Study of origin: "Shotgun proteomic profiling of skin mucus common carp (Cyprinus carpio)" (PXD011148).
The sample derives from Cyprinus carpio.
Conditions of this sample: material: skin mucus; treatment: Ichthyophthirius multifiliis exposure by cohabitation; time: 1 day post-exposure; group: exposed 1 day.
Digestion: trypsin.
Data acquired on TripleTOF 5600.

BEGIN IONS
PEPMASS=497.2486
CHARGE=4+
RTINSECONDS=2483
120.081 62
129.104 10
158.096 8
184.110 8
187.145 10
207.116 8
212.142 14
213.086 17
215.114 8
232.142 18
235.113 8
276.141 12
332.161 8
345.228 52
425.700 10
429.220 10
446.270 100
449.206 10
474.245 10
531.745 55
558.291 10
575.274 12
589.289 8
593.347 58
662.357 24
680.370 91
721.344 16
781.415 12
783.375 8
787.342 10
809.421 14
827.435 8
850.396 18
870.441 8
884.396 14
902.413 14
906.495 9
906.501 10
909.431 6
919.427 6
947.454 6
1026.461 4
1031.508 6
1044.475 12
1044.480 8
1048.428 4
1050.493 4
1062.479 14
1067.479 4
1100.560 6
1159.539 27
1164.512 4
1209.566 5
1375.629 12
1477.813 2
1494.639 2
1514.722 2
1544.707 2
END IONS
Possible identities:
  M(+15.99)KTSEKEPDPFSFTIGR (confidence 0.99)
Modified residues: oxidation on M1; Share of listed intensity explained: 73%; Cleavages seen: 11 of 16; Neutral mass: 1984.965 Da
Assigned peaks:
446.270 → y4
680.370 → y6
120.081 → F immonium
593.347 → y5
531.745 → b9++
345.228 → y3
1159.539 → b10
662.357 → y6-H2O
232.142 → y2
850.396 → b7
213.086 → int PD
721.344 → b6
809.421 → y7-H2O
1062.479 → b9
212.142 → b2-CH4SO
276.141 → b2
1044.475 → b9-H2O
1375.629 → b12-H2O
425.700 → b7++
906.495 → y8-H2O
215.114 → y2-NH3
332.161 → int PFS
827.435 → y7
947.454 → b8